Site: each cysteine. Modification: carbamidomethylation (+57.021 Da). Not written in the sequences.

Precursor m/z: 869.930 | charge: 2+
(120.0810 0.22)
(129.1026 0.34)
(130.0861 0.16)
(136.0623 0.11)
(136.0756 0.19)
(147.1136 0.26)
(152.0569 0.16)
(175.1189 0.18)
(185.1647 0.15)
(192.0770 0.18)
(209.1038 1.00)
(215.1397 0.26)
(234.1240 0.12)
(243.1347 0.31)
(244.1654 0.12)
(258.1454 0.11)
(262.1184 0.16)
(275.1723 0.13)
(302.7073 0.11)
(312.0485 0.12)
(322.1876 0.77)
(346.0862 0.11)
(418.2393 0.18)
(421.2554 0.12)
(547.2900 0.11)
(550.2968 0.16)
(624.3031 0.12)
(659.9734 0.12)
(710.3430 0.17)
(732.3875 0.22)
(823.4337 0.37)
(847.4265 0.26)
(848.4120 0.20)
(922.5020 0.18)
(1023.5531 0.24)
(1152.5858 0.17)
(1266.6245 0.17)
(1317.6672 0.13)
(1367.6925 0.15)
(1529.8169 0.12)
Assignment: LEETNETVLYEGSVR (0.99)
PTMs: none
Formula: C74H119N19O29
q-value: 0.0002
Organism: Caenorhabditis elegans
Stretches of unproven order: L1-E2, G12-V14
Ions assigned: 136.0756: imm Y, 175.1189: y1, 215.1397: a2, 243.1347: b2, 418.2393: y4, 547.2900: y5, 710.3430: y6, 823.4337: y7, 922.5020: y8, 1023.5531: y9, 1152.5858: y10, 1266.6245: y11, 1367.6925: y12

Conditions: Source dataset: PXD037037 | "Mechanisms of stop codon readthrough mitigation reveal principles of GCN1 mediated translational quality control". Species in the dataset: Caenorhabditis elegans and Homo sapiens. Enzymatic digestion was performed using trypsin. For these measurements the instrument was Q Exactive HF and fragmentation was done by HCD.